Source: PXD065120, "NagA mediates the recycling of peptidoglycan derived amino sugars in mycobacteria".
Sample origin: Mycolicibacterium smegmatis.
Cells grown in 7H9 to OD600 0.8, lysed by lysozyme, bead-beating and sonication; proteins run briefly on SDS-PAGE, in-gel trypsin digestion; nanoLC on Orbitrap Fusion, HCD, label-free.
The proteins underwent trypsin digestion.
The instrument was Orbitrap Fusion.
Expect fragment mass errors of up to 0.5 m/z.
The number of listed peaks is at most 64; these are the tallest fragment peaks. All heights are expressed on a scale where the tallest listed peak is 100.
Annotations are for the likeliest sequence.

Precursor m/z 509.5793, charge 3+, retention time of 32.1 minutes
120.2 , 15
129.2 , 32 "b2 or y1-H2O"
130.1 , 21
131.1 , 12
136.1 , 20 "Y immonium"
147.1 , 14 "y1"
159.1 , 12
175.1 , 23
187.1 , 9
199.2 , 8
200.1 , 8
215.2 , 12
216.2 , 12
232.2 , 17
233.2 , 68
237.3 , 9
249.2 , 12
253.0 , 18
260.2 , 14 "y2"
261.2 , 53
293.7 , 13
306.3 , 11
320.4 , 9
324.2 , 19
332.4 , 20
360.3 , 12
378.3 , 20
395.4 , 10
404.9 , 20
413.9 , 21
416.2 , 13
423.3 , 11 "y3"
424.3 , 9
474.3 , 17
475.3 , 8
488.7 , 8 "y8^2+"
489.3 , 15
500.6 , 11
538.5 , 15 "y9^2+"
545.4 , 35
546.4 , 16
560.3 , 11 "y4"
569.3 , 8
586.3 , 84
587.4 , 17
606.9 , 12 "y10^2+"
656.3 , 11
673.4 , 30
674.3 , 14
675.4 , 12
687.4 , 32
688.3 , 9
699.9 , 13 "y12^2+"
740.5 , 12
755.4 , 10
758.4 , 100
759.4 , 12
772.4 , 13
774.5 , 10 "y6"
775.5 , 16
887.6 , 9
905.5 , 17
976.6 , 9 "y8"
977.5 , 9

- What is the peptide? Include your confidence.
  GAADHVDSVDHYLK, secure, 99%

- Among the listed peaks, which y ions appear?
  y1, y2, y3, y4, y6, y8, y9, y10 and y12.

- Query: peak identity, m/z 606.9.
  That's y10^2+ at m/z 606.9, in other words the last 10 residues (HVDSVDHYLK), charge 2+.

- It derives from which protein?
  Bifunctional short chain isoprenyl diphosphate synthase (MSMEG_1133, A0QRI9), residues 158 to 171 (not unique: other genes encoding it, 1).

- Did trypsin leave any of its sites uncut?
  Missed cleavages: none.